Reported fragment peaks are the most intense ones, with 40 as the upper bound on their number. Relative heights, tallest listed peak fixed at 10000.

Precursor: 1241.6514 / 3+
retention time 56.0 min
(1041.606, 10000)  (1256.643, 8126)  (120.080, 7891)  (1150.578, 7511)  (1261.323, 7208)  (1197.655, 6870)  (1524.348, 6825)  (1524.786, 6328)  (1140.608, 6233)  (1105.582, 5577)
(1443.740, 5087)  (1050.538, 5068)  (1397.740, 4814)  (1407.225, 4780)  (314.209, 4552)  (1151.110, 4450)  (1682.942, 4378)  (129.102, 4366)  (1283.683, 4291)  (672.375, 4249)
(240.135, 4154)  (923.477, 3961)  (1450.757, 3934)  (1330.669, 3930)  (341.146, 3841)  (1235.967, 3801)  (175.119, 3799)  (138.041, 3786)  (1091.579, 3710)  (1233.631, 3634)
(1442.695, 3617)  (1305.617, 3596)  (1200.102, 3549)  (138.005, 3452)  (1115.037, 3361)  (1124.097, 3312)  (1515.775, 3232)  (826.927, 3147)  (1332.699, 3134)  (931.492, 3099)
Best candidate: TGFSGLARPSSVVTGDLEAILHALGDIDTVGDVNGLR
Probability correct: 0.60
Fragment assignments:
(1041.606, 10000)[unknown]  (1256.643, 8126)[unknown]  (120.080, 7891)[imm(F)]  (1150.578, 7511)[unknown]  (1261.323, 7208)[unknown]  (1197.655, 6870)[unknown]  (1524.348, 6825)[unknown]  (1524.786, 6328)[unknown]  (1140.608, 6233)[b(23)++]  (1105.582, 5577)[unknown]
(1443.740, 5087)[y(14)]  (1050.538, 5068)[unknown]  (1397.740, 4814)[unknown]  (1407.225, 4780)[unknown]  (314.209, 4552)[unknown]  (1151.110, 4450)[unknown]  (1682.942, 4378)[unknown]  (129.102, 4366)[unknown]  (1283.683, 4291)[unknown]  (672.375, 4249)[unknown]
(240.135, 4154)[unknown]  (923.477, 3961)[b(19)++]  (1450.757, 3934)[unknown]  (1330.669, 3930)[y(13)]  (341.146, 3841)[unknown]  (1235.967, 3801)[precursor-NH3+++]  (175.119, 3799)[y(1)]  (138.041, 3786)[unknown]  (1091.579, 3710)[unknown]  (1233.631, 3634)[unknown]
(1442.695, 3617)[unknown]  (1305.617, 3596)[unknown]  (1200.102, 3549)[unknown]  (138.005, 3452)[unknown]  (1115.037, 3361)[unknown]  (1124.097, 3312)[unknown]  (1515.775, 3232)[unknown]  (826.927, 3147)[unknown]  (1332.699, 3134)[unknown]  (931.492, 3099)[unknown]

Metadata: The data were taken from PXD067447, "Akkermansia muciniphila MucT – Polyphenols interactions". Sample from Akkermansia muciniphila ATCC BAA-835. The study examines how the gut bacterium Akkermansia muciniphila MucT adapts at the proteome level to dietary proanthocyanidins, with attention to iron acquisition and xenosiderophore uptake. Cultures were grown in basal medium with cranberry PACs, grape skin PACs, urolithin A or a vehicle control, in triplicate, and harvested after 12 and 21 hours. Sample details: strain: MucT (ATCC BAA-835); material: cells; medium: basal medium; treatment: vehicle control; time: 12 h. Proteins were proteolysed with trypsin. Instrument = Orbitrap Exploris 480; fragmentation = HCD.